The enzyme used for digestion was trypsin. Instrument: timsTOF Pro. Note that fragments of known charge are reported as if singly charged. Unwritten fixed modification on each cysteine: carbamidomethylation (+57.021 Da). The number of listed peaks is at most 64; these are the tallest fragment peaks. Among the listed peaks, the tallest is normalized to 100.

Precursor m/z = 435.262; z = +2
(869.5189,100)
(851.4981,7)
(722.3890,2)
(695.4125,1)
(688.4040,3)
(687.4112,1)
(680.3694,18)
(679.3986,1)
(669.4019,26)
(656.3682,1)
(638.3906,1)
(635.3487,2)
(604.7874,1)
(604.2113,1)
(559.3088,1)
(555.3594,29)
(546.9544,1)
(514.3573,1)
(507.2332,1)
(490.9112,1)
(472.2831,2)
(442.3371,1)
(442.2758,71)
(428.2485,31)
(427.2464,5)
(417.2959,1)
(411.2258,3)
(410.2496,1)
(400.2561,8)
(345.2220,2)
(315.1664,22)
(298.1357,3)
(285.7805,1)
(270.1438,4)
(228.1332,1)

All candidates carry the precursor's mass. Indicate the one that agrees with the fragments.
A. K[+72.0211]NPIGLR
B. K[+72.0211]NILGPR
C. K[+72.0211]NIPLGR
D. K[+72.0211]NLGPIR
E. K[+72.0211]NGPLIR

Answer: C (K[+72.0211]NIPLGR). Matched ions (b and y): 5 for A, 6 for B, 8 for C, 6 for D and 4 for E.

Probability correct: 90%
Peak labels: int. NI at 228.1332 | b2-17 at 298.1357 | b2 at 315.1664 | y3 at 345.2220 | a3 at 400.2561 | b3-17 at 411.2258 | b3 at 428.2485 | y4 at 442.2758 | y5 at 555.3594 | b5 at 638.3906 | y6 at 669.4019 | b6 at 695.4125 | p at 869.5189